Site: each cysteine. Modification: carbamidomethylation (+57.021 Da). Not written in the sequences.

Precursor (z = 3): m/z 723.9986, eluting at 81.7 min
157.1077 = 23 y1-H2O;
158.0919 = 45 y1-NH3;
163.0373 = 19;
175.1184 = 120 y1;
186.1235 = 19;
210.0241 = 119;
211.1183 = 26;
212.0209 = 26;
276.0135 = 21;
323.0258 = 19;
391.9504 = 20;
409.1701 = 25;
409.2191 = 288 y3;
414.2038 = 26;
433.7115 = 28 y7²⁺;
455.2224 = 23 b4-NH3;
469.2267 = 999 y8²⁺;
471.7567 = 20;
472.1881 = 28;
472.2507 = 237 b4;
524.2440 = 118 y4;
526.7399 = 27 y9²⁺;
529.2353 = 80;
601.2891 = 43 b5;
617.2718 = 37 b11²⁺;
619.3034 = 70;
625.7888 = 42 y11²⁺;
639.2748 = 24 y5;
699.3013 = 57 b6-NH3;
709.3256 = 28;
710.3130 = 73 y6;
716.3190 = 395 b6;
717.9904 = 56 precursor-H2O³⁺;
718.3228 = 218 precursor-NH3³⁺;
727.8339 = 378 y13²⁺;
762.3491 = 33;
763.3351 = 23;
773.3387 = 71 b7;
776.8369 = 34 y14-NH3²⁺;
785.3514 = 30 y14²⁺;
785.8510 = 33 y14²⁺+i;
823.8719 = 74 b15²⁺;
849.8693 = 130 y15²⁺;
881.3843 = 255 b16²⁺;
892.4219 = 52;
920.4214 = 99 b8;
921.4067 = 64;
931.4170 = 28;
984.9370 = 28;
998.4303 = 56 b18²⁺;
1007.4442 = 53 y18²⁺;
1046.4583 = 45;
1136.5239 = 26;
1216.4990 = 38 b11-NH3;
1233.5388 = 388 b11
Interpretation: RSLDEN[Deamidated]GFPTDARADDYAR
Chance of being right: 0.99
Theoretical neutral mass: 2168.9723 Da
Error: +0.8 ppm
Bonds covered: 14 of 18
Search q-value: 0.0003
Order taken from the database: S2-D4, P9-T10, Y17-A18

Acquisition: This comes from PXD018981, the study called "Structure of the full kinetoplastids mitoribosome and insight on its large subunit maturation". The study covers Leishmania tarentolae and Trypanosoma cruzi cruzi. Protease: trypsin. Recorded on Q Exactive.